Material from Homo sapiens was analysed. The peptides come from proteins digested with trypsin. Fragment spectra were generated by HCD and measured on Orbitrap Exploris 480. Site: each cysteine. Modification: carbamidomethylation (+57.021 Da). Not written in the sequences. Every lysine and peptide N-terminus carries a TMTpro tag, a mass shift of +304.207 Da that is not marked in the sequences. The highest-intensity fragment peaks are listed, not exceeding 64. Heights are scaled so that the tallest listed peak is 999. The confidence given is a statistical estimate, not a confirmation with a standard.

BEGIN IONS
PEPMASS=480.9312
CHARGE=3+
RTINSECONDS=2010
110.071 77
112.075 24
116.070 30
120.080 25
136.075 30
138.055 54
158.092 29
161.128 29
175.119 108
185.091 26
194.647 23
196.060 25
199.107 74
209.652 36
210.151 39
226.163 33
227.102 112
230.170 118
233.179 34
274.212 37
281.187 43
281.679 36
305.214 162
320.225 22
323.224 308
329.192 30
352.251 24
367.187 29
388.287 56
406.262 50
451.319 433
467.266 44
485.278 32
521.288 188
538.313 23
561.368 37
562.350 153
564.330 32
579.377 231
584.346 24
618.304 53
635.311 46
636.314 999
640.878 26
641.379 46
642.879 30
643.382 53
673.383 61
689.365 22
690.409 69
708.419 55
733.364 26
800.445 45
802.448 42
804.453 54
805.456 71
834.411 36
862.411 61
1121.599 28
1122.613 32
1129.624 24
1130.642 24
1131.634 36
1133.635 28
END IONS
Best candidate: TDDPEQK, probability 99%
Elemental formula: C49[13C]14H103N11[15N]4O22; Precursor error: -2.5 ppm; Intensity explained: 57%; Bonds covered: 6 of 6; Organism: Homo sapiens
Annotation:
- int PE-CO, 199.107
- y1++, 226.163
- int PE, 227.102
- y2-NH3++, 281.679
- cleaved tag, 305.214
- b1, 406.262
- y1, 451.319
- b2, 521.288
- y2-H2O, 561.368
- y2-NH3, 562.350
- y2, 579.377
- b3-H2O, 618.304
- b3, 636.314
- y3-H2O, 690.409
- y3, 708.419
- b4, 733.364
- a5, 834.411
- b5, 862.411